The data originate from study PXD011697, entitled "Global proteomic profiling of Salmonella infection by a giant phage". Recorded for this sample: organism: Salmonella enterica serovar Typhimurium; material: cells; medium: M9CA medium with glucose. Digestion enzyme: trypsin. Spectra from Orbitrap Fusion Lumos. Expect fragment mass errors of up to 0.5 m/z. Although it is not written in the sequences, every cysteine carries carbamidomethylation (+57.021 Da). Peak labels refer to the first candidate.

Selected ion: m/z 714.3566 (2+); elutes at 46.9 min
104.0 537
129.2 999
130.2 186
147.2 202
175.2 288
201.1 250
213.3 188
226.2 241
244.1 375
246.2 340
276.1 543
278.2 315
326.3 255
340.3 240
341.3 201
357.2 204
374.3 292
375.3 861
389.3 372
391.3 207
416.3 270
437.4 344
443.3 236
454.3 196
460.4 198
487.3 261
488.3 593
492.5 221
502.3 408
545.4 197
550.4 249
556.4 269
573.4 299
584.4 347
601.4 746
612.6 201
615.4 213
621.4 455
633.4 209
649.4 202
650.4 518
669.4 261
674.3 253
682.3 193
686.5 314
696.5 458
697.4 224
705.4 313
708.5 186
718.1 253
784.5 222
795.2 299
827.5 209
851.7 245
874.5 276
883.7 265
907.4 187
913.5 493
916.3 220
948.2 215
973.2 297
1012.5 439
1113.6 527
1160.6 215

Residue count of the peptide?
The peptide is 12 residues long.

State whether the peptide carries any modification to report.
None.

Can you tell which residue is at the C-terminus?
Residue: lysine (K).

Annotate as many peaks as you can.
147.2 y1 +K; 278.2 y2 +M; 391.3 y3 +L; 492.5 y4 +T; 621.4 y5 +E; 784.5 y6 +Y; 913.5 y7 +E; 1012.5 y8 +V; 1113.6 y9 +T; 416.3 b4; 129.2 y1-H2O; 374.3 y3-NH3; 487.3 a5; 705.4 parent-H2O++; 104.0 imm. M

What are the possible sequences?
ADKTVEYETLMK
P(correct): 0.99
Alternatives: -

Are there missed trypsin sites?
n = 1; after K3.

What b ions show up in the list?
b4.